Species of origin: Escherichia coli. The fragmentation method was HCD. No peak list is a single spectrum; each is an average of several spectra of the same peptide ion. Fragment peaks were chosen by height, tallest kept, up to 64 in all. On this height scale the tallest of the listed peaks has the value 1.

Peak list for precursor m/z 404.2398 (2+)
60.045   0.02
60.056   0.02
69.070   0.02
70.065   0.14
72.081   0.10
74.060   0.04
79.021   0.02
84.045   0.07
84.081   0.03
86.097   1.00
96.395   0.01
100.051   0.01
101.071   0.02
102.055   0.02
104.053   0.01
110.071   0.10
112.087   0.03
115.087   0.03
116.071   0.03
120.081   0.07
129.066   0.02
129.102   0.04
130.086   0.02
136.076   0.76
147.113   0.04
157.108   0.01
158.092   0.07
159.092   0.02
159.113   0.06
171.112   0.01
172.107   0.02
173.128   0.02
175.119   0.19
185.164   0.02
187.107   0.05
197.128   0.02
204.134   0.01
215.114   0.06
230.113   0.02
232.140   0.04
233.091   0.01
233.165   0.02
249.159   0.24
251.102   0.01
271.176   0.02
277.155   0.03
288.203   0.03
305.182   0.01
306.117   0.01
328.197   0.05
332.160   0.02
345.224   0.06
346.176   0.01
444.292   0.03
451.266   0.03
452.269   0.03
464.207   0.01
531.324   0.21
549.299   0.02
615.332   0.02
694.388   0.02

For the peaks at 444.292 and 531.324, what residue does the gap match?
Here the gap is 87.032, a match for serine (S) with its residue mass of 87.032.

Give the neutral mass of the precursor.
A neutral mass of 806.465 Da follows from (m/z − 1.00728) × 2.

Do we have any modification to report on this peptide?
Modifications to report: none.

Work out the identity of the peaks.
175.119 is y1, 232.140 is y2, 345.224 is y3, 444.292 is y4, 531.324 is y5, 694.388 is y6, 277.155 is b2, 157.108 is y1-H2O, 158.092 is y1-NH3, 215.114 is y2-NH3, 328.197 is y3-NH3, 346.176 is b3-H2O, 249.159 is a2, 159.113 is int. SV-CO, 171.112 is int. IG, 187.107 is int. SV, 233.091 is int. YS-H2O, 251.102 is int. YS, 60.045 is Imm-S, 72.081 is Imm-V, 86.097 is Imm-L/I, 112.087 is Imm-R-NH3, 136.076 is Imm-Y, 159.092 is y1-NH3 M+1

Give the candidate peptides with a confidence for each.
#1 LYSVIGR - 99%

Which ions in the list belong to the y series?
y1, y2, y3, y4, y5 and y6.

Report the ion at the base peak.
The m/z 86.097 peak is Imm-L/I, meaning the immonium ion of leucine or isoleucine.

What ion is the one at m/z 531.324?
For m/z 531.324, the assignment is y5: the last 5 residues (SVIGR), charge 1+.